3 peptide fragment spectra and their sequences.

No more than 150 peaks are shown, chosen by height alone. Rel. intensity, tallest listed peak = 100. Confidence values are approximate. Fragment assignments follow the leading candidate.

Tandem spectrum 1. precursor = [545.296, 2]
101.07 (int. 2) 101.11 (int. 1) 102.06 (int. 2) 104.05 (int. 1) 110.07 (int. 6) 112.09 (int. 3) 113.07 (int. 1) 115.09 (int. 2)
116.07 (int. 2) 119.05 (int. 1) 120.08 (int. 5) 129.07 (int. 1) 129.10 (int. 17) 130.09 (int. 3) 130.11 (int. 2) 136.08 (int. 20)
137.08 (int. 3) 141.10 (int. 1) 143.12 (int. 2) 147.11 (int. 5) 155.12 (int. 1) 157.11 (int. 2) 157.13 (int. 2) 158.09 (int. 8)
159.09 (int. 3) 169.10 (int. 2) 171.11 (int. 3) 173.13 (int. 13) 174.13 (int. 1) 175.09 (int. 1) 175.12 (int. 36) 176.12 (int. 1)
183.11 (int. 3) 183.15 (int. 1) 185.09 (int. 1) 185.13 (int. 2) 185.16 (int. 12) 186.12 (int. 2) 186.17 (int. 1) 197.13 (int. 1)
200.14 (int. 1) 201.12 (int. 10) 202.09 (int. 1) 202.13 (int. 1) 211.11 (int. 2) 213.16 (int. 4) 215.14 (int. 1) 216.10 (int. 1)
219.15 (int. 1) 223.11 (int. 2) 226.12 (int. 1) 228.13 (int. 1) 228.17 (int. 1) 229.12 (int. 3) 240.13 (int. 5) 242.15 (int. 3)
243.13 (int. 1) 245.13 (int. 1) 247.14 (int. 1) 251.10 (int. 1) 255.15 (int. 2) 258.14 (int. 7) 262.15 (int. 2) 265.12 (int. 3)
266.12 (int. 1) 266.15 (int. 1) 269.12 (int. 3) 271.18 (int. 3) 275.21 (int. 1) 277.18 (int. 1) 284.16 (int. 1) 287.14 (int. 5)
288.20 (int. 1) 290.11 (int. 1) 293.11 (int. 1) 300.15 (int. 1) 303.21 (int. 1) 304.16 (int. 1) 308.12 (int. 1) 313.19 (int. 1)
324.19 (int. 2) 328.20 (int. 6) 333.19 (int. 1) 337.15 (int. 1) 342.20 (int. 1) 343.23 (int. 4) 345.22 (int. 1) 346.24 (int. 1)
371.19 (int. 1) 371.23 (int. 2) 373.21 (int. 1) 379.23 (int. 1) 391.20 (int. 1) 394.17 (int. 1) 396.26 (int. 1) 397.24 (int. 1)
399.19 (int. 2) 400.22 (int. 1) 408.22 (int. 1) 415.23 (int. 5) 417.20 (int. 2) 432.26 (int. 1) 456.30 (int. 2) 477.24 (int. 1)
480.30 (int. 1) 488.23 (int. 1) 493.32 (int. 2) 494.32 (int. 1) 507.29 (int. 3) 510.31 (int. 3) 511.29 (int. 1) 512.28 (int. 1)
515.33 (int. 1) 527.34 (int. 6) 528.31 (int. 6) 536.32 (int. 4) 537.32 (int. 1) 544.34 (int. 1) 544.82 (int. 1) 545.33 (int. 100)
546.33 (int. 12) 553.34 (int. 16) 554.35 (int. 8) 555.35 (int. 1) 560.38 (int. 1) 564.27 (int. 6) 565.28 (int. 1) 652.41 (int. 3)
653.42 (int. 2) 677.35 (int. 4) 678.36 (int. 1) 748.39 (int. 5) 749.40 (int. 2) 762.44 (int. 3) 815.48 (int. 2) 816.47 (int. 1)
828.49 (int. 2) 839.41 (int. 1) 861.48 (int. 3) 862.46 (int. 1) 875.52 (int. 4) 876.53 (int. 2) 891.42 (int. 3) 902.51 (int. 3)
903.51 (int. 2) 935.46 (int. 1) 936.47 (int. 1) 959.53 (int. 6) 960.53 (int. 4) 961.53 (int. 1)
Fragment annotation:
y1	175.12
y2	262.15
y3	333.19
y5	477.24
y6	564.27
y7	677.35
y8	748.39
y9	861.48
b2	229.12
b3	342.20
y1-H2O	157.11
y1-NH3	158.09
y2-NH3	245.13
b2-H2O	211.11
b3-H2O	324.19
a1	102.06
a2	201.12
SGA internal	216.10
immonium R-NH3	112.09
y1 isotope	176.12
a2 isotope	202.13
y6 isotope	565.28
y7 isotope	678.36
y8 isotope	749.40
Interpretation: EVIAISSGASR
Confidence: firm, 99%
Could also be: nothing close
PTMs: none
Elemental formula: C45H80N14O17
Theoretical neutral mass: 1088.5826 Da
Bond coverage: 8 of 10
Taxon: Neurospora crassa

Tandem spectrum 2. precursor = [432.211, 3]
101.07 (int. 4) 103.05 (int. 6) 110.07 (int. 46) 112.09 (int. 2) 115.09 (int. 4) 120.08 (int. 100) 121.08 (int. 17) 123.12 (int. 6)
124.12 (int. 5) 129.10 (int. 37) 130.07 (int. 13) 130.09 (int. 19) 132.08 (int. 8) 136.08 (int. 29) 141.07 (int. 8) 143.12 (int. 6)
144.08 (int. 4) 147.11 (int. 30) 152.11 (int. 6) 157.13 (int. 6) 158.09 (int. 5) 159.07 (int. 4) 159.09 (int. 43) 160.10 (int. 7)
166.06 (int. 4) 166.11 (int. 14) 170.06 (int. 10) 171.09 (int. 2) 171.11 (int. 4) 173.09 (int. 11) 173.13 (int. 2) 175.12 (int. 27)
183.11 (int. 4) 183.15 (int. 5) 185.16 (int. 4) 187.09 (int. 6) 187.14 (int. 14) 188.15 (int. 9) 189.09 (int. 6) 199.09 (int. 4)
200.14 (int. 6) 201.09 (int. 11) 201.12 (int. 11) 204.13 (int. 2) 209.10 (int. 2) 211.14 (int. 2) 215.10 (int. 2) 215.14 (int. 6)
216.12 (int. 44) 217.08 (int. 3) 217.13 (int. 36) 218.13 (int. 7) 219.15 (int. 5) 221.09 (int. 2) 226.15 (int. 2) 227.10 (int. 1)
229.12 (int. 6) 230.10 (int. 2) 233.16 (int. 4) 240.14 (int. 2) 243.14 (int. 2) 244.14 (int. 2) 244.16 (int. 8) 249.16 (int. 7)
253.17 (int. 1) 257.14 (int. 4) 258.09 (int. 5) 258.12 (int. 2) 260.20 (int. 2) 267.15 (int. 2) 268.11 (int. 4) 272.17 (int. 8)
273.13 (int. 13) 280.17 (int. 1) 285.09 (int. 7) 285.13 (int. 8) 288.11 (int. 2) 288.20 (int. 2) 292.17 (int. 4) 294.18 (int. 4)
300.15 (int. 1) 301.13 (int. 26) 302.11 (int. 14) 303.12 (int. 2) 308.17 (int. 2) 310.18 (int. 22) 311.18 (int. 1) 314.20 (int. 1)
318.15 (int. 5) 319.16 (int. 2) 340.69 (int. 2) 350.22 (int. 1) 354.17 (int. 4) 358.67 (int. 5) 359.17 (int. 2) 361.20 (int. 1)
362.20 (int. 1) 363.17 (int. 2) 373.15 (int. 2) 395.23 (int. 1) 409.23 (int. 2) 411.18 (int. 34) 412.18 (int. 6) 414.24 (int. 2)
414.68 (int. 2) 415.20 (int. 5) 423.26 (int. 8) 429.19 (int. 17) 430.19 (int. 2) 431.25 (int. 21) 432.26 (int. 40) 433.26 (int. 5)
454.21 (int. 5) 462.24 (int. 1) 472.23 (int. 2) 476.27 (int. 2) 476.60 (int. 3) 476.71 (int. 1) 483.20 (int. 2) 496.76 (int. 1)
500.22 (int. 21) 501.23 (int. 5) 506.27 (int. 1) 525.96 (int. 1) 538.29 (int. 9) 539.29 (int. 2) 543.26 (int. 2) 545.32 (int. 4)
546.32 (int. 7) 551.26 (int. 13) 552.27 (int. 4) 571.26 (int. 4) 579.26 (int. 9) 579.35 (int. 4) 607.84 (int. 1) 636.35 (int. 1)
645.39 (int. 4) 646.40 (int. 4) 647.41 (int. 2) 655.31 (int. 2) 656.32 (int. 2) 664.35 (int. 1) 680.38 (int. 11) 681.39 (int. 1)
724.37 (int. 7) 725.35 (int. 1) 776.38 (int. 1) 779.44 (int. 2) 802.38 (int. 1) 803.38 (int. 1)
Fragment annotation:
y1	147.11
y2	310.18
y3	423.26
y4	538.29
y5	724.37
b2	301.13
b3	429.19
b3^2	215.10
b4	500.22
b5	571.26
y1-H2O	129.10
y1-NH3	130.09
y2-H2O	292.17
y5-NH3^2	354.17
b3-H2O	411.18
b4-NH3	483.20
a2	273.13
a4	472.23
YQA internal	363.17
AWD internal	373.15
WDL internal	415.20
immonium Q	101.07
immonium H	110.07
immonium Y	136.08
immonium W	159.09
immonium W isotope	160.10
y2 isotope	311.18
b3 isotope	430.19
b4 isotope	501.23
y4 isotope	539.29
Interpretation: HYQAAWDLYK
Confidence: firm, 99%
Could also be: nothing close
PTMs: none
Elemental formula: C62H83N15O16
Theoretical neutral mass: 1293.6142 Da
Bond coverage: 8 of 9
Taxon: Neurospora crassa

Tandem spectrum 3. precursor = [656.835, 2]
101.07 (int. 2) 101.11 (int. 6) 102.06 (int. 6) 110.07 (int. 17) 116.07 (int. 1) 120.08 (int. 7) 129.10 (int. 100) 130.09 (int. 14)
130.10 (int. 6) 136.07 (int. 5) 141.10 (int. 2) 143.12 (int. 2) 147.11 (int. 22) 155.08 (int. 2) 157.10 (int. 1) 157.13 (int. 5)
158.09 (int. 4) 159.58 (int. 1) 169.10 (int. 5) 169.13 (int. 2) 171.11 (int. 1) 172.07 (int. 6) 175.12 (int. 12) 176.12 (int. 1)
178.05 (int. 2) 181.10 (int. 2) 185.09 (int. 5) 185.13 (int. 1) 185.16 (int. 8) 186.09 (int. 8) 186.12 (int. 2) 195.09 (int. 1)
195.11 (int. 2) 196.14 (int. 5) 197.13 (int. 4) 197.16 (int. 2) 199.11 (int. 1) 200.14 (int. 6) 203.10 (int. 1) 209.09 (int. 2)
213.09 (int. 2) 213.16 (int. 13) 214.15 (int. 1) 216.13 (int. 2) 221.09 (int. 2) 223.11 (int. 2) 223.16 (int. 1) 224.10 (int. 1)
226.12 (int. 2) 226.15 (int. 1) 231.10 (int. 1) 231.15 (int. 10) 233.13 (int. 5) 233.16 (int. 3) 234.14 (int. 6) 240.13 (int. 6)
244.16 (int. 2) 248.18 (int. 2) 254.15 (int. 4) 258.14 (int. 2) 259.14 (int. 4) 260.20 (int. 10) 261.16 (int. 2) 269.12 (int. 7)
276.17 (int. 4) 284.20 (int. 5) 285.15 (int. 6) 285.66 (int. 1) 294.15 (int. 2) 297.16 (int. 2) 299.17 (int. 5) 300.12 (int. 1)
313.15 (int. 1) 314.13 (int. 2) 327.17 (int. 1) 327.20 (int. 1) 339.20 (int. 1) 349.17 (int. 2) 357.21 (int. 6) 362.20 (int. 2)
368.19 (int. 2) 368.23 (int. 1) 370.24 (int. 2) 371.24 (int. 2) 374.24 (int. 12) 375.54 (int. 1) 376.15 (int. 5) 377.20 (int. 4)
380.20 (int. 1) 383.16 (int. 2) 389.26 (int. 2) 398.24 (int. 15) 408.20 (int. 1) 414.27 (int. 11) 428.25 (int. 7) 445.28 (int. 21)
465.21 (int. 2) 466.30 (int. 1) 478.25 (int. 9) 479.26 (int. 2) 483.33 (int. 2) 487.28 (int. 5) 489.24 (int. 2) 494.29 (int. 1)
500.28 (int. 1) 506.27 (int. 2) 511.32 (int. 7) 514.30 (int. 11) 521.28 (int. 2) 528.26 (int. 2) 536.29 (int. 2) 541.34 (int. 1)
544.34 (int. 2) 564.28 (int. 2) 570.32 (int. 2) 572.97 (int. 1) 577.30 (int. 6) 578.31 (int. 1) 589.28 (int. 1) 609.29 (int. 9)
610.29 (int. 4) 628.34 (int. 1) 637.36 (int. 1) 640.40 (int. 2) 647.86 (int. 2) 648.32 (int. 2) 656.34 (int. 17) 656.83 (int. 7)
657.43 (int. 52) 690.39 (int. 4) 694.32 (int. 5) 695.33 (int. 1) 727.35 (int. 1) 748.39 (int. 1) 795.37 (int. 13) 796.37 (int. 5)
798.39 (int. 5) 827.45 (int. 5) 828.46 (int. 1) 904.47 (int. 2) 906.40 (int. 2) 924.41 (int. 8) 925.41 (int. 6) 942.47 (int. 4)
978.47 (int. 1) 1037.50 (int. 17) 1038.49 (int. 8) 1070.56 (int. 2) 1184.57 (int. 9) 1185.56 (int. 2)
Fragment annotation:
y1	147.11
y3	377.20
y4	478.25
y6	694.32
y7	795.37
y8	924.41
y10	1184.57
b2	276.17
b3	389.26
b9	1037.50
y1-H2O	129.10
y1-NH3	130.09
y2-H2O	258.14
y5-H2O	589.28
y8-H2O	906.40
b2-NH3	259.14
b3-H2O	371.24
b4-H2O	500.28
a1	101.11
a2	248.18
precursor-NH3^2	648.32
precursor^2	656.83
immonium E	102.06
immonium F	120.08
y1-H2O isotope	130.10
y4 isotope	479.26
y6 isotope	695.33
y7 isotope	796.37
y8 isotope	925.41
b9 isotope	1038.49
Interpretation: KFLETSETTEK
Confidence: firm, 99%
Could also be: nothing close
PTMs: none
Elemental formula: C57H93N13O22
Theoretical neutral mass: 1311.6558 Da
Bond coverage: 9 of 10
Taxon: Neurospora crassa

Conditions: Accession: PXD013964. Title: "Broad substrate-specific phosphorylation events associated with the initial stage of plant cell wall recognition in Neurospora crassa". Species: Neurospora crassa. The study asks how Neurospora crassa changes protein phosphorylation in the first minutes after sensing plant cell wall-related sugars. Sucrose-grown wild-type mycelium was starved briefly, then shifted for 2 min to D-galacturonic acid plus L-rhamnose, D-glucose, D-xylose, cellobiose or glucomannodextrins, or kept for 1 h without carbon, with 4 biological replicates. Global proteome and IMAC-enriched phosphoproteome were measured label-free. Sample conditions: strain: FGSC 2489; genotype: wild type; medium: Vogel's salts, pre-grown on 2% sucrose; treatment: glucomannodextrins; dose: 2 mM; time: 2 minute. Digestion was done with trypsin. Mass spectrometer: Q Exactive.